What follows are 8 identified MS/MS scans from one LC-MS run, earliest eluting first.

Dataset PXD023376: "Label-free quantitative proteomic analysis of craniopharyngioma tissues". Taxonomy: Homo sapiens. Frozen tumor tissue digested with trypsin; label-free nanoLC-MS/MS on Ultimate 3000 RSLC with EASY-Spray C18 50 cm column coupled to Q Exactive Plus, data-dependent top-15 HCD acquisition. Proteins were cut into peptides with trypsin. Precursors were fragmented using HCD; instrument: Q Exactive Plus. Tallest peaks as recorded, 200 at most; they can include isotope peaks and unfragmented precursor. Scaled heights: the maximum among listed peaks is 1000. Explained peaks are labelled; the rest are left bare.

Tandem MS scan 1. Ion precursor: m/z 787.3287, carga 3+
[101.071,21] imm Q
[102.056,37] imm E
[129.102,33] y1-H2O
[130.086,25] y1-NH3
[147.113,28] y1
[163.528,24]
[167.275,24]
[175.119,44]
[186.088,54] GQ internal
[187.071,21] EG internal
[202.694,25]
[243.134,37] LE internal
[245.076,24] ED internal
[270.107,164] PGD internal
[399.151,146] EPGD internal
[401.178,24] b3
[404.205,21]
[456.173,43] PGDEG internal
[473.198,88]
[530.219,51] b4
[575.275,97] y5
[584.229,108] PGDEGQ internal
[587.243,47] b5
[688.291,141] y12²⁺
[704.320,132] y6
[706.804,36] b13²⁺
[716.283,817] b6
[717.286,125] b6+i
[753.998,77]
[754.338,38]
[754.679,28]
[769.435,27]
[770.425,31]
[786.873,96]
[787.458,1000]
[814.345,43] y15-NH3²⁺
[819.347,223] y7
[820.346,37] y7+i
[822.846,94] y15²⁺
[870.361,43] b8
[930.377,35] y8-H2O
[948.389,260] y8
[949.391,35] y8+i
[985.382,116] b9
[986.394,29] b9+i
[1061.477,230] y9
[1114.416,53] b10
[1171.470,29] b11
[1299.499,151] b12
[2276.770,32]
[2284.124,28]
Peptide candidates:
1. REDEGEPGDEGQLEDEGNQEK: 0.99
Mods: none
Theoretical neutral mass: 2358.9684 Da
Precursor error: -1.7 ppm
Cleavages seen: 14 of 20
Taxon: Homo sapiens

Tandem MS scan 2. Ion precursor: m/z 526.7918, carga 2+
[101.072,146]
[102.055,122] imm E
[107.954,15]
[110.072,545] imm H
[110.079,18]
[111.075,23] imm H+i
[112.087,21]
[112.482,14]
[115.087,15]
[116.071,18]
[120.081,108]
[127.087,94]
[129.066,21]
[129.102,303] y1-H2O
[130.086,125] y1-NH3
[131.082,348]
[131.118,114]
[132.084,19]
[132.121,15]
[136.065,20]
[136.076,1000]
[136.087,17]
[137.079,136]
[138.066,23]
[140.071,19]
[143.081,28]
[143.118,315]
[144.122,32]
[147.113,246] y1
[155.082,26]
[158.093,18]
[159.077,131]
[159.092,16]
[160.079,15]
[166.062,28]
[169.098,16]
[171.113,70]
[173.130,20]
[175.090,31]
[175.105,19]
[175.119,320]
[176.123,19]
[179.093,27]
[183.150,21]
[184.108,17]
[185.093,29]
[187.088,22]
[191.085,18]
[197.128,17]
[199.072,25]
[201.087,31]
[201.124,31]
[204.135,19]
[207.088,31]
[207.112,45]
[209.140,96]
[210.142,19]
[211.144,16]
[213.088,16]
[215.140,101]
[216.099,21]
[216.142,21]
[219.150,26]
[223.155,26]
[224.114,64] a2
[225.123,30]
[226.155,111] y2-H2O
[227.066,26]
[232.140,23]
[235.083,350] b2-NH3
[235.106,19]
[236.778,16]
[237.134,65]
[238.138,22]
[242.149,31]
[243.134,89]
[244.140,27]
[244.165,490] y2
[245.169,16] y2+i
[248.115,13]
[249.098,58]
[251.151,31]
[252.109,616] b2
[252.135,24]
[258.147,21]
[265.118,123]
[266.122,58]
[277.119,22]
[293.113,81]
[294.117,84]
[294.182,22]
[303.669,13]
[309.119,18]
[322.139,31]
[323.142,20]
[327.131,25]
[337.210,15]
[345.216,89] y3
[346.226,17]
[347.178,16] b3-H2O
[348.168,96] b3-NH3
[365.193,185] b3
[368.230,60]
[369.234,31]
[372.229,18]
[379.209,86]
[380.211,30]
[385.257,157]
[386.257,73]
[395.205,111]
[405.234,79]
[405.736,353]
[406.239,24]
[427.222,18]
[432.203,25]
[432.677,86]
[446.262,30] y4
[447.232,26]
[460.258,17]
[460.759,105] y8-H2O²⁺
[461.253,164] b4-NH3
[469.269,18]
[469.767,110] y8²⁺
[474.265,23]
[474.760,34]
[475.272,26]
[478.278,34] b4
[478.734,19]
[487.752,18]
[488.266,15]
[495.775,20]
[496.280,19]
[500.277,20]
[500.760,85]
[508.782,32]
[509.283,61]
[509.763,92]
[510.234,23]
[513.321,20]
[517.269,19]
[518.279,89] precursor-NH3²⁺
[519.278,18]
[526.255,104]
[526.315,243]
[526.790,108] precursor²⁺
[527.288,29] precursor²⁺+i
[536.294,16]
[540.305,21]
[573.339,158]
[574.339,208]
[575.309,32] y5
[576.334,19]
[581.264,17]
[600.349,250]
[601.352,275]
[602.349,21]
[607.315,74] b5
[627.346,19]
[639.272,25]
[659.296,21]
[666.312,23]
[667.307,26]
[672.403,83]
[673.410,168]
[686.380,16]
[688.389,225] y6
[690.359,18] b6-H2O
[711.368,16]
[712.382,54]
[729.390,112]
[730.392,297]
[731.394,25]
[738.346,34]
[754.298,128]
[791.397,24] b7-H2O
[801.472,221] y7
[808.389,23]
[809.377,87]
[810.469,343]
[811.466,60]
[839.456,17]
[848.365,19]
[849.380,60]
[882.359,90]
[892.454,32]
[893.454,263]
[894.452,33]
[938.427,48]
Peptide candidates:
1. NHLLETTPK: 0.99
Mods: none
Theoretical neutral mass: 1051.5662 Da
Precursor error: +2.7 ppm
Cleavages seen: 8 of 8
Taxon: Homo sapiens

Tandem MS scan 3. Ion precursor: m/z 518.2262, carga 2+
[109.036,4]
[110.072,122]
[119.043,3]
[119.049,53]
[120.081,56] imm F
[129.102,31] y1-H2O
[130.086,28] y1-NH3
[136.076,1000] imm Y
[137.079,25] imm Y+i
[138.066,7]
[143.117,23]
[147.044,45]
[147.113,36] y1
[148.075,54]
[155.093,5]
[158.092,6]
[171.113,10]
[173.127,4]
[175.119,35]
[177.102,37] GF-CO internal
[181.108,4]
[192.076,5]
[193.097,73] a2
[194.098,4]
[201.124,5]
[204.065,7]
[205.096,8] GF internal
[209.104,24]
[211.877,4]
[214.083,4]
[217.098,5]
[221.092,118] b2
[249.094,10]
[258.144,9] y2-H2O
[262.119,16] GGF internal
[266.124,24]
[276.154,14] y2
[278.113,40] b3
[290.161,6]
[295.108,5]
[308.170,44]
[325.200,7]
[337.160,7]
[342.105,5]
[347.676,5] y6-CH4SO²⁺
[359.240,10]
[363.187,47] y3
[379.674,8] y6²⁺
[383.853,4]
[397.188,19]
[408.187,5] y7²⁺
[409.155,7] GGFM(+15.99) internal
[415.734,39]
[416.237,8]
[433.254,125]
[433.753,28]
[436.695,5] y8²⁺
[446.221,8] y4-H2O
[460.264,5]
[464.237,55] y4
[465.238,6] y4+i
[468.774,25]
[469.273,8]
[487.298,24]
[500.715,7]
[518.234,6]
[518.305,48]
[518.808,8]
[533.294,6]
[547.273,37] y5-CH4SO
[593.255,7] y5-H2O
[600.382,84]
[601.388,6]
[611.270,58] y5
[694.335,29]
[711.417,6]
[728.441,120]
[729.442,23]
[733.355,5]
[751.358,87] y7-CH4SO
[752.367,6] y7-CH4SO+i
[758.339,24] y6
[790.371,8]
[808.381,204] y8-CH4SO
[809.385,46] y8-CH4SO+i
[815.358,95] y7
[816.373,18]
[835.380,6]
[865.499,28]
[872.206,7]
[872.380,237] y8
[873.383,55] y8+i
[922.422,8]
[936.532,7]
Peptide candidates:
1. YGGFM(+15.99)TSEK: 0.99
Mods: oxidation on M5
Theoretical neutral mass: 1034.4379 Da
Precursor error: -0.0 ppm
Cleavages seen: 8 of 8
Taxon: Homo sapiens

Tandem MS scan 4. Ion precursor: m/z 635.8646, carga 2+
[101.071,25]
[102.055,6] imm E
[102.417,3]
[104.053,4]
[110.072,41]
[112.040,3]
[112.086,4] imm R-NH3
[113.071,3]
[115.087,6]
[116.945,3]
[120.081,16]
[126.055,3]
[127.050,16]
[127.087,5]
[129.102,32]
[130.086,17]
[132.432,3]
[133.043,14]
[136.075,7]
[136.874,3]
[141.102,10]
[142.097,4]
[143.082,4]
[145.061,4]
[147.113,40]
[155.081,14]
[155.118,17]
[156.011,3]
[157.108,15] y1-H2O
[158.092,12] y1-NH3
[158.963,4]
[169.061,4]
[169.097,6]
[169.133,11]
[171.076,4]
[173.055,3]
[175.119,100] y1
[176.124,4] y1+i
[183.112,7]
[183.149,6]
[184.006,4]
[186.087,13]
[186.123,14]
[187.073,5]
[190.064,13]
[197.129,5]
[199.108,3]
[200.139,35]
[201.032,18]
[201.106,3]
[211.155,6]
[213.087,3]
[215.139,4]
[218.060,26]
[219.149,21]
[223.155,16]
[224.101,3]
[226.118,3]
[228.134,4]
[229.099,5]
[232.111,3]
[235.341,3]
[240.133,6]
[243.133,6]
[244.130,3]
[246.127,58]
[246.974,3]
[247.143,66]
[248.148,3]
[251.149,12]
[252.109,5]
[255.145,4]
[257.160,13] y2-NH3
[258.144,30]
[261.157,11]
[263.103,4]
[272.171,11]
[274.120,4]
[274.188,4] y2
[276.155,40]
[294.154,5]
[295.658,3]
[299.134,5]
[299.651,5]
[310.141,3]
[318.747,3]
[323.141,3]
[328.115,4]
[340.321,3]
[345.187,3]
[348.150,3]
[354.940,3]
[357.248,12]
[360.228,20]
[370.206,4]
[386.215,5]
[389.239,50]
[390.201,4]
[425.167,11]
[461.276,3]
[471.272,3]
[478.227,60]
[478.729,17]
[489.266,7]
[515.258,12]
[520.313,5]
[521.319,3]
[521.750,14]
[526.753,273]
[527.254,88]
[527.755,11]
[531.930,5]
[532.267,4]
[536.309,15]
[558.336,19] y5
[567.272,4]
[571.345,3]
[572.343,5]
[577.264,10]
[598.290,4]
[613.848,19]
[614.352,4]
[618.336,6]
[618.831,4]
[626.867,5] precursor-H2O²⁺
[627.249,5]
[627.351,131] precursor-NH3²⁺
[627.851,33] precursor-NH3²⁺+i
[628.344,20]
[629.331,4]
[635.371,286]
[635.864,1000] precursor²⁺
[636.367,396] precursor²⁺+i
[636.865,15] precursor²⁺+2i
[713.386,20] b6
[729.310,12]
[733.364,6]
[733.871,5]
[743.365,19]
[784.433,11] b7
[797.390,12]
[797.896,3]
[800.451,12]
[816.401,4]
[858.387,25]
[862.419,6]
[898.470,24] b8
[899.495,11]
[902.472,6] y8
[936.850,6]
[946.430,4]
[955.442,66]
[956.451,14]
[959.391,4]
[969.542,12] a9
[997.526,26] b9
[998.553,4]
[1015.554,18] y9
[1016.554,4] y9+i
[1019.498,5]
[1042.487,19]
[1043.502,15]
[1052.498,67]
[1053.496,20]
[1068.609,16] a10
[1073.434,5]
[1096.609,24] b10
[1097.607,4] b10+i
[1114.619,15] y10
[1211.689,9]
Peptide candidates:
1. RVLNTEANVVR: 0.99
Mods: none
Theoretical neutral mass: 1269.7153 Da
Precursor error: -0.5 ppm
Cleavages seen: 8 of 10
Taxon: Homo sapiens

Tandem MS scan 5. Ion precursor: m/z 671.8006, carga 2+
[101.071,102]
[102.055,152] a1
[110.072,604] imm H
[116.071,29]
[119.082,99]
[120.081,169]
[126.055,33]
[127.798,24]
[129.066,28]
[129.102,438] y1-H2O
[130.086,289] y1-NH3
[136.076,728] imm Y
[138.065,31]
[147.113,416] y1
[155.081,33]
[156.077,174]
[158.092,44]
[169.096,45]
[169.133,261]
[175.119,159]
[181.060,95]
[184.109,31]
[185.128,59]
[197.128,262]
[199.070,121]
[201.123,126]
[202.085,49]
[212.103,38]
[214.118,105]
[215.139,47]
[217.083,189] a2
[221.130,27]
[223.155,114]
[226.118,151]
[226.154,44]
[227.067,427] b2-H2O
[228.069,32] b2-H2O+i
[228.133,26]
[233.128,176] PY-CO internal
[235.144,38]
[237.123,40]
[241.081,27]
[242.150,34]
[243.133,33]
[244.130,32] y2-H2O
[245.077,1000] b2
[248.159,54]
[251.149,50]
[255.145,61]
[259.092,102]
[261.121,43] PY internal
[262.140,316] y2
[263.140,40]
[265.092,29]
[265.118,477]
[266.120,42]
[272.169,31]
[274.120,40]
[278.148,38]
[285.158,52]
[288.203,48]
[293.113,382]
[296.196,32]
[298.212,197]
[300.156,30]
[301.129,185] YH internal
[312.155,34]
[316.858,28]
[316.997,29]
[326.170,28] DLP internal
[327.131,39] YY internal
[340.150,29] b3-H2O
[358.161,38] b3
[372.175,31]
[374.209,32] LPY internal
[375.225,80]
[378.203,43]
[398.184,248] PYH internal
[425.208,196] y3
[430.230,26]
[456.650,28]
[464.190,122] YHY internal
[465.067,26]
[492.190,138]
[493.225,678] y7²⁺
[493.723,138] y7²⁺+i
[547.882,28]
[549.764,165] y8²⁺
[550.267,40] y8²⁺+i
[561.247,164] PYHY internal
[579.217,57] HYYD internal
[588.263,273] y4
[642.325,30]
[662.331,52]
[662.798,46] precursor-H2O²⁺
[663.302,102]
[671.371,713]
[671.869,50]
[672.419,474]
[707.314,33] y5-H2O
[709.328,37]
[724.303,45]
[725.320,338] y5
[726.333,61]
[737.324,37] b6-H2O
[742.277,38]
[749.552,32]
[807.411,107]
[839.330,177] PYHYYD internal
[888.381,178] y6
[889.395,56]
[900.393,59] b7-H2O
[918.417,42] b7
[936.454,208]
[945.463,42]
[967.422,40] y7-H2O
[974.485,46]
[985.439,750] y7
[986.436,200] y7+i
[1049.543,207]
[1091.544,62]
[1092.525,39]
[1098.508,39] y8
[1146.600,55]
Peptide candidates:
1. EDLPYHYYDK: 0.99
Mods: none
Theoretical neutral mass: 1341.5877 Da
Precursor error: -0.8 ppm
Cleavages seen: 8 of 9
Taxon: Homo sapiens

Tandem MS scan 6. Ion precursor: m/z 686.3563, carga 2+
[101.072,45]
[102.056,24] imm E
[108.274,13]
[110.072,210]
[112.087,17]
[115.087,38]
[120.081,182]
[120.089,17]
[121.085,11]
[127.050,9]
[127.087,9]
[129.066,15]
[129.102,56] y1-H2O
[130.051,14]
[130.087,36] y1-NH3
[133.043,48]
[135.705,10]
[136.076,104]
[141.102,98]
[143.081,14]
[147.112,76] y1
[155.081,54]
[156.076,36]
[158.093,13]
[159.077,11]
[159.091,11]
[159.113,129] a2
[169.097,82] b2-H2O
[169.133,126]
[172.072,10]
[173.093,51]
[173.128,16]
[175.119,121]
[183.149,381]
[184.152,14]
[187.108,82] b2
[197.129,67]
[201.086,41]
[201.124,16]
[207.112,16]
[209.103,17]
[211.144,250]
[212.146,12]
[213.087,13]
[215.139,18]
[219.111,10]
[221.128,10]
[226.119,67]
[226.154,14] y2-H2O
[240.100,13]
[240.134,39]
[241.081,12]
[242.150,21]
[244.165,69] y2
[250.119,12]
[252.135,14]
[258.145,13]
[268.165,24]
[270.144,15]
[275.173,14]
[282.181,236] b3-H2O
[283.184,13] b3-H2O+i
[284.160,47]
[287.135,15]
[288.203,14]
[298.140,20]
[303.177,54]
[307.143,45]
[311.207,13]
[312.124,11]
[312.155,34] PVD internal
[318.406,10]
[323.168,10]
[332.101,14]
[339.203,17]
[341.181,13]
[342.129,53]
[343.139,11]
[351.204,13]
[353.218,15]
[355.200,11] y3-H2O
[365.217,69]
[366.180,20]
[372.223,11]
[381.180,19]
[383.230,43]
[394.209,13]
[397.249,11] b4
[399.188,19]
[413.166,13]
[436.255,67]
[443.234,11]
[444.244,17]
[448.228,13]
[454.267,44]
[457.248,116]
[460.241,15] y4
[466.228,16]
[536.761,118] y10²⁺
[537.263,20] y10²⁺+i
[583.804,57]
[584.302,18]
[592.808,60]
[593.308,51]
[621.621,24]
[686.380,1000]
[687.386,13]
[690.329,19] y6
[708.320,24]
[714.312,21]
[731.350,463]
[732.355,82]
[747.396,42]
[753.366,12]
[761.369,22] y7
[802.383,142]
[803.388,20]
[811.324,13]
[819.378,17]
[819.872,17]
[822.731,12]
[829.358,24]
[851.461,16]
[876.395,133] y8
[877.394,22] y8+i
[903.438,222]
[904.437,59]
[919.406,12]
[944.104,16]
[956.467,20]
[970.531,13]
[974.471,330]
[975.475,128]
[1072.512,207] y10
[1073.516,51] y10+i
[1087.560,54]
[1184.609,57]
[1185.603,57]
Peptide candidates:
1. VSIPVDATESEPK: 0.98
Mods: none
Theoretical neutral mass: 1370.6929 Da
Precursor error: +3.7 ppm
Cleavages seen: 9 of 12
Taxon: Homo sapiens
Likely interfering peptide: SVPLATAPMAEQR/2 at m/z 685.86, with y1 175.119, b3 284.160, y2 303.177, y6 731.350, y7 802.383, y8 903.438, y9 974.471, y10 1087.560, y11 1184.609

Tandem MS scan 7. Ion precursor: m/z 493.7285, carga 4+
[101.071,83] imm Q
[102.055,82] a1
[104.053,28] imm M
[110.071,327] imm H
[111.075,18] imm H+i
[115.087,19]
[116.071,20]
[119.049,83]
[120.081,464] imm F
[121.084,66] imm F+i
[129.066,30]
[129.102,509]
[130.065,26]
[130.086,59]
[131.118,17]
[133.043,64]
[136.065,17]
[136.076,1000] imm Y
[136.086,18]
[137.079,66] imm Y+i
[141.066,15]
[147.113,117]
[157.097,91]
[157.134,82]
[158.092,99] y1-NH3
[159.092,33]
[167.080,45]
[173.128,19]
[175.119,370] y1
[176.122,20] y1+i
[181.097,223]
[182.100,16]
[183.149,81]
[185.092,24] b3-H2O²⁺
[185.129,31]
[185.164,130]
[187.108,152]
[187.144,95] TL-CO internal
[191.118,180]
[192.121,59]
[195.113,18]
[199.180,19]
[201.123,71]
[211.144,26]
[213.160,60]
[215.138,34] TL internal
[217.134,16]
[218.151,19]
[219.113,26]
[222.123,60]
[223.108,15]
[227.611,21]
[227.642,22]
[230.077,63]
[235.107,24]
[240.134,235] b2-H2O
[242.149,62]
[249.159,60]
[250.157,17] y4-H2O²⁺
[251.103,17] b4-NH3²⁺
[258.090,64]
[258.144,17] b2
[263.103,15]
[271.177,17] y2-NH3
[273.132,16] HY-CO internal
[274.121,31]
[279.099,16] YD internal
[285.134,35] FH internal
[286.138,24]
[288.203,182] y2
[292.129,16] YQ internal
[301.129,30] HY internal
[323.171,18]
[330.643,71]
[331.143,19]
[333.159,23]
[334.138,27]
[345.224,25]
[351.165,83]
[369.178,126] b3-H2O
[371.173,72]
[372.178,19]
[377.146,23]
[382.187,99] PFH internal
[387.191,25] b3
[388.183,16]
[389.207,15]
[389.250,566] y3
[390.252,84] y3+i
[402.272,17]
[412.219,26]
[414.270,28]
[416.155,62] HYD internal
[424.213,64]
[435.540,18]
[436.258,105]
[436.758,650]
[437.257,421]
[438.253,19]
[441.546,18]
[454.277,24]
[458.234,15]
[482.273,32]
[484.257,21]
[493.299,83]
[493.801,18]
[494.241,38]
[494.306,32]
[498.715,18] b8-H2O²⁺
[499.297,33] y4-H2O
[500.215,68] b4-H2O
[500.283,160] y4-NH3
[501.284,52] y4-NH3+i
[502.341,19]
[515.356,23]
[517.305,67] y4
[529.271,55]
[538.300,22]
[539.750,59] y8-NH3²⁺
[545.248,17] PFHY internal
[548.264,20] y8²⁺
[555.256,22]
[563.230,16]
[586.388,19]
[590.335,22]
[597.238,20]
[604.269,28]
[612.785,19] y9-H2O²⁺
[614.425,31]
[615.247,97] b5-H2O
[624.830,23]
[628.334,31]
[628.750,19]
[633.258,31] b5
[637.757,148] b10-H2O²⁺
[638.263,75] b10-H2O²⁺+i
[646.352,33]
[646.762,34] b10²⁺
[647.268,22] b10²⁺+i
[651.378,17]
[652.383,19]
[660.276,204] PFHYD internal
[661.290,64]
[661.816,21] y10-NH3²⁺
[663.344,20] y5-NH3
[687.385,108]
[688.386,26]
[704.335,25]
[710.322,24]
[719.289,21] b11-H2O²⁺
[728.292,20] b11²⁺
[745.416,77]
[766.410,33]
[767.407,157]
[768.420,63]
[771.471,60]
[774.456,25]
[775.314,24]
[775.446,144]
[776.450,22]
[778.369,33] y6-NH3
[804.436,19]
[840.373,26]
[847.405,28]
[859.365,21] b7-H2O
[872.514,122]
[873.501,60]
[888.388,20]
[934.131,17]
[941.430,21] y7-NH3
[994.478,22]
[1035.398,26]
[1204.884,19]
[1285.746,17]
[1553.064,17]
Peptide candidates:
1. EKEMDPFHYDYQTLR: 0.99
Mods: none
Theoretical neutral mass: 1970.8833 Da
Precursor error: +0.8 ppm
Cleavages seen: 9 of 14
Taxon: Homo sapiens
Likely interfering peptide: IPC(+57.02)LIVAAK/2 at m/z 492.80, with y1 147.113, b2 211.144, y2 218.151, b3 371.173, b4 484.257, y6 614.425, y7 774.456

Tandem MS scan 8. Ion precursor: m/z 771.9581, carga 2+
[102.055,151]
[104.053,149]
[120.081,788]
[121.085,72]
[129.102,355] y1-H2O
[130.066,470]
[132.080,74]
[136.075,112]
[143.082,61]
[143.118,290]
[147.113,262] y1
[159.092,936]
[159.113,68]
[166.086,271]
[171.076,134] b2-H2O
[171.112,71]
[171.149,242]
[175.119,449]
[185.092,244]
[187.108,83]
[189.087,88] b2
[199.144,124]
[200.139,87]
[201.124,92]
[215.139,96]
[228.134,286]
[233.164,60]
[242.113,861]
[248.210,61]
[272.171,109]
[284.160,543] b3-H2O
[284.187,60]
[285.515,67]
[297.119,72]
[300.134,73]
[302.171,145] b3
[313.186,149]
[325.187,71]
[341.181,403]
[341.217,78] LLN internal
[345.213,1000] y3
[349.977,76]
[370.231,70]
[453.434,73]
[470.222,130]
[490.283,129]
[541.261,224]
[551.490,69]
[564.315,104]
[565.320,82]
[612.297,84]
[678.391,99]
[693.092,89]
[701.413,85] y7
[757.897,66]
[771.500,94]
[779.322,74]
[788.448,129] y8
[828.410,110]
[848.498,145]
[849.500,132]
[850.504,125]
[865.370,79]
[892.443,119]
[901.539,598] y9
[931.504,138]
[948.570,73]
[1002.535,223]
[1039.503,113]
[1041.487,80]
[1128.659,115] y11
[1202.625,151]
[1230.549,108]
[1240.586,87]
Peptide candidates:
1. STLLNILSGLSVPTK: 0.99
Mods: none
Theoretical neutral mass: 1541.9029 Da
Precursor error: -0.8 ppm
Cleavages seen: 8 of 14
Taxon: Homo sapiens